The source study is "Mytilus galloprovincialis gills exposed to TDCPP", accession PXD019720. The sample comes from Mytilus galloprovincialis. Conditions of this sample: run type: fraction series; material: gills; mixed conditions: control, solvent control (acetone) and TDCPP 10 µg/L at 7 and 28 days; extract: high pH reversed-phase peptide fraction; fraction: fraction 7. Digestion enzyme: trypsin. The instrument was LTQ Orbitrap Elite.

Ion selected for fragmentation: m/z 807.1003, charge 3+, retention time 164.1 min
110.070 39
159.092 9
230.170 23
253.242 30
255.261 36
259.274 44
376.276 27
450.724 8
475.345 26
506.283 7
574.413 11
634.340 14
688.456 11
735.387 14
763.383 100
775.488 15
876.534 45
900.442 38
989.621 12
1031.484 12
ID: (tmt)-FEQEHMVNWITSNVVK(tmt) (99%)
Error: +0.8 ppm
Backbone bonds with an ion: 12 of 15
Residues the ladder does not order: F1-E2, V7-W9
Identified fragments: [(763.383, "b4+"), (876.534, "y6+"), (110.070, "imm H"), (900.442, "b5+"), (376.276, "y1+"), (475.345, "y2+"), (230.170, "tag ion"), (775.488, "y5+"), (735.387, "a4+"), (634.340, "b3+"), (989.621, "y7+"), (1031.484, "b6+"), (574.413, "y3+"), (688.456, "y4+"), (159.092, "imm W"), (450.724, "b5++"), (506.283, "b2+")]